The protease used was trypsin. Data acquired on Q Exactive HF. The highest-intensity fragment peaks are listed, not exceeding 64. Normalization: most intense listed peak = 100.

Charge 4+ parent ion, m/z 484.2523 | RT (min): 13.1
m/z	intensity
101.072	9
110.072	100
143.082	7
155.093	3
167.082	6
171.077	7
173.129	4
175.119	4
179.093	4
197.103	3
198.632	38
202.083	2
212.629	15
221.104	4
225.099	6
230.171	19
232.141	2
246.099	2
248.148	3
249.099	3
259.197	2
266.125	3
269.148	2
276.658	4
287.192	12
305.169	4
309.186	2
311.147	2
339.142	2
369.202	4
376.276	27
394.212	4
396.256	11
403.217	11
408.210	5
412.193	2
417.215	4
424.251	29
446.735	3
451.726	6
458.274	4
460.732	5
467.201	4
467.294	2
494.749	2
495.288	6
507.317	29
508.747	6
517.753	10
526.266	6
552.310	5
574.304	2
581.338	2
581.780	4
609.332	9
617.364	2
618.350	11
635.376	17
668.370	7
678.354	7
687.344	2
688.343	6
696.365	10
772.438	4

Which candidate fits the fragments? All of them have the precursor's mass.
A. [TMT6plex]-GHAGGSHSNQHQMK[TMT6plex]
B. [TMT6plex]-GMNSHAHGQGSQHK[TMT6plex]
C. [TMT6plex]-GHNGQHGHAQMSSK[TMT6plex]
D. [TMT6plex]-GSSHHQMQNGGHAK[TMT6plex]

Candidate A. Tally of matched b and y ions: 18 for A, 3 for B, 4 for C and 2 for D.

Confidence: 99%
Peak identities:
101.072,imm(Q)
110.072,imm(H)
197.103,int SH-CO
202.083,int SN
212.629,b2++
225.099,int SH
230.171,cleaved tag
248.148,b3++
259.197,a1+
266.125,int QH
276.658,b4++
287.192,b1+
305.169,b5++
339.142,int HSN
376.276,y1+
396.256,a2+
408.210,b7-H2O++
417.215,b7++
424.251,b2+
451.726,b8-H2O++
460.732,b8++
467.201,int HSNQ
467.294,a3+
495.288,b3+
507.317,y2+
508.747,b9-H2O++
517.753,b9++
552.310,b4+
581.338,a5+
581.780,b10++
609.332,b5+
617.364,y3-H2O+
618.350,y3-NH3+
635.376,y3+
668.370,a6+
678.354,b6-H2O+
696.365,b6+
772.438,y4+